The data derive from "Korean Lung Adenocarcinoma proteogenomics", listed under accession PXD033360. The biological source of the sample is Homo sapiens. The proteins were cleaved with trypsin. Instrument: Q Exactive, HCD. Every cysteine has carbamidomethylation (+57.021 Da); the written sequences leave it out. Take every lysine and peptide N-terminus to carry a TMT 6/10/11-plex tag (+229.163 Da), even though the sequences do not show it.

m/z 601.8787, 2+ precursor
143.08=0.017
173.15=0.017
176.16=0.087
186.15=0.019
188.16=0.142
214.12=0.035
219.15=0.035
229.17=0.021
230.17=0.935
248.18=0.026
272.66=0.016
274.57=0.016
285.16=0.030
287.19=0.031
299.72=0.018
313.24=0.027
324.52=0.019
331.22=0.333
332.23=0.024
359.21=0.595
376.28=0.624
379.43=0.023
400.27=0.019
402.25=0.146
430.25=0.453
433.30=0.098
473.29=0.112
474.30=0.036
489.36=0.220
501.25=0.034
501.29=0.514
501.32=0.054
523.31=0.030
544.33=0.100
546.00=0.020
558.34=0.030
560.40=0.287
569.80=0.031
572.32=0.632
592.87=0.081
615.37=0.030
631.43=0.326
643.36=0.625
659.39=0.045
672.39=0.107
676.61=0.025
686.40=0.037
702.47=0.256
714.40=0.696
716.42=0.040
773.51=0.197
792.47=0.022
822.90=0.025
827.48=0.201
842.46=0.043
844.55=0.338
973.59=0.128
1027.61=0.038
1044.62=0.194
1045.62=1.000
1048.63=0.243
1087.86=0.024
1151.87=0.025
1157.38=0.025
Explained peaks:
376.28 y1
489.36 y2
560.40 y3
631.43 y4
702.47 y5
773.51 y6
844.55 y7
359.21 b1
430.25 b2
501.29 b3
572.32 b4
643.36 b5
714.40 b6
827.48 b7
331.22 a1
402.25 a2
473.29 a3
544.33 a4
615.37 a5
686.40 a6
592.87 p-18^2
143.08 int AA
214.12 int AAA
285.16 int AAAA
230.17 tag ion
ID: EAAAAALK, probability 0.99
Mods: only the fixed ones | Bonds covered: 7 of 7 | Observed mass: 1201.743 Da